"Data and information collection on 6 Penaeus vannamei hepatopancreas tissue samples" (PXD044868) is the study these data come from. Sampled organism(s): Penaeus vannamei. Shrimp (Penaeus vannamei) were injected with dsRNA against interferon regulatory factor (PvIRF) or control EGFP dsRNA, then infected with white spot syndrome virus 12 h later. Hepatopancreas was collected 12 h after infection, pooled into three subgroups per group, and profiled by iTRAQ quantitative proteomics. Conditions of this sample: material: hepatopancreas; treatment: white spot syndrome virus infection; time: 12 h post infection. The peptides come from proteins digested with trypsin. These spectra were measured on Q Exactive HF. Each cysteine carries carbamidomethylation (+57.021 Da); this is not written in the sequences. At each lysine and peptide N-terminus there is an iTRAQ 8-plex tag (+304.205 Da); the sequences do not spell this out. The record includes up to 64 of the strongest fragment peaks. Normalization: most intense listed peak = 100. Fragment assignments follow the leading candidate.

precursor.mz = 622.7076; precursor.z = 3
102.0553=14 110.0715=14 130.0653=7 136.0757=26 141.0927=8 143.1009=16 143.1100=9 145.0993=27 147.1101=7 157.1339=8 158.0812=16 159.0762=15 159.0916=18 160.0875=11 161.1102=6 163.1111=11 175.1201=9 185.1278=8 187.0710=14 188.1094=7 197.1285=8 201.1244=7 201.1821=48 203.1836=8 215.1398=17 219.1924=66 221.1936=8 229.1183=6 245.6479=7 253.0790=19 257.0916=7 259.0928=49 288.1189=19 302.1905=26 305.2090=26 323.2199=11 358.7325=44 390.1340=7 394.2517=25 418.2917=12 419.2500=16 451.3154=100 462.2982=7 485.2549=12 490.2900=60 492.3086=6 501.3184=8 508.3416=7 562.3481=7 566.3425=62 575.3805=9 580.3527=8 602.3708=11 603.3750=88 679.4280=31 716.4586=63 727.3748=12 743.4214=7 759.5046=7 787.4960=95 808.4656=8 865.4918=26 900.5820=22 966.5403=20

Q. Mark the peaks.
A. {"451.3154": "y1", "566.3425": "y2", "679.4280": "y3", "808.4656": "y4", "865.4918": "y5", "966.5403": "y6", "419.2500": "b1", "490.2900": "b2", "603.3750": "b3", "716.4586": "b4", "787.4960": "b5", "900.5820": "b6", "462.2982": "a2", "575.3805": "a3", "759.5046": "a5", "157.1339": "AI-CO internal", "159.0762": "TG internal", "185.1278": "AI internal", "187.0710": "GE internal", "197.1285": "IT-H2O internal", "201.1244": "LD-CO internal", "215.1398": "IT internal", "229.1183": "LD internal", "288.1189": "TGE internal", "102.0553": "Imm-E", "305.2090": "cleaved tag"}

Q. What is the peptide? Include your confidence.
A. NAILAITGELDK
Confidence in the match: firm

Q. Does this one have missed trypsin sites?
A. None were missed.